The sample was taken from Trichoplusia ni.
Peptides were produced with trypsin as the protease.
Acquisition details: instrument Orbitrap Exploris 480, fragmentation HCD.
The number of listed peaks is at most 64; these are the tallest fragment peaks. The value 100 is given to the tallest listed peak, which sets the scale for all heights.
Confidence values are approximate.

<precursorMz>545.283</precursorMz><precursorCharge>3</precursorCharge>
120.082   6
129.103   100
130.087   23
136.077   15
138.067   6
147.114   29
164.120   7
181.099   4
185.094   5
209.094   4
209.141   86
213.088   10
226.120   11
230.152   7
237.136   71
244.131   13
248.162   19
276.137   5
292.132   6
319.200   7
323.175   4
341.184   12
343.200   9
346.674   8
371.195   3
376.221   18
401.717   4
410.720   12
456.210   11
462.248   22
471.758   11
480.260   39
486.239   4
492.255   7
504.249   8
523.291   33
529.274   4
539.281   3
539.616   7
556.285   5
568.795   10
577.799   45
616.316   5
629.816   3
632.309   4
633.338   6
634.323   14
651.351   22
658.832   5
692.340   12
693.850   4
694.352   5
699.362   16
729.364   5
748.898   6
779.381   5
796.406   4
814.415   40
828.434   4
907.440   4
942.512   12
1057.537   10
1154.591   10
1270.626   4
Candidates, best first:
* HVKDPDKYQFGATK (confidence 0.99)
Modified residues: none
Bond coverage: 12 of 13
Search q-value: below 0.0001
From protein: Unconventional myosin-Va isoform X1 (LOC113499869, A0A7E5W6V9)
Observed mass: 1632.827 Da
Residues whose order the peaks leave open: K3-D4
Fragment annotation:
imm. F 120.082
y(1)-H2O 129.103
y(1)-NH3 130.087
imm. Y 136.077
y(1) 147.114
internal-DP-CO 185.094
a(2) 209.141
internal-DP 213.088
y(2)-H2O 230.152
b(2) 237.136
internal-KD 244.131
y(2) 248.162
internal-QF 276.137
internal-YQ 292.132
y(3) 319.200
internal-KDP 341.184
internal-VKD 343.200
b(6)++ 346.674
y(4) 376.221
b(7)-H2O++ 401.717
b(7)++ 410.720
internal-KDPD 456.210
b(4)-H2O 462.248
y(8)++ 471.758
b(4) 480.260
b(8)++ 492.255
internal-PDKY 504.249
y(5) 523.291
y(9)++ 529.274
precursor-H2O+++ 539.281
precursor-NH3+++ 539.616
b(9)++ 556.285
y(10)-H2O++ 568.795
y(10)++ 577.799
b(10)++ 629.816
internal-PDKYQ 632.309
y(6)-H2O 633.338
y(6)-NH3 634.323
y(6) 651.351
b(6) 692.340
b(12)++ 693.850
b(12)++ isotope 694.352
y(12)++ 699.362
y(13)++ 748.898
internal-PDKYQF 779.381
y(7)-H2O 796.406
y(7) 814.415
y(8) 942.512
y(9) 1057.537
y(10) 1154.591